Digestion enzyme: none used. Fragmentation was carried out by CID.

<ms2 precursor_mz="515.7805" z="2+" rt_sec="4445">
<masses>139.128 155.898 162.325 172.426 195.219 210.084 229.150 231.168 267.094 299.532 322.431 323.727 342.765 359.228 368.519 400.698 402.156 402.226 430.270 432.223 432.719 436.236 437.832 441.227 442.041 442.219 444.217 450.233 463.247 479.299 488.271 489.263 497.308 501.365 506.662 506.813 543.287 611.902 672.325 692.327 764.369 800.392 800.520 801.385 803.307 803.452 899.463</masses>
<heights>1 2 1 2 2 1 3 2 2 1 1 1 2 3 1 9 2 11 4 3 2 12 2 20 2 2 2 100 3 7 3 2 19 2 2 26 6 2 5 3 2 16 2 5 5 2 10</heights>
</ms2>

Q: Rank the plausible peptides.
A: DRATVEQVL
Chance of being right: 98%
Competing matches: none in contention

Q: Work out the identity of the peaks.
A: 231.168 [y2+]; 359.228 [y3+]; 488.271 [y4+]; 444.217 [b4+]; 543.287 [b5+]; 672.325 [b6+]; 800.392 [b7+]; 400.698 [b7++]; 899.463 [b8+]; 450.233 [b8++]; 441.227 [b8-H2O++]

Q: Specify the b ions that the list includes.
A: b4, b5, b6, b7 and b8.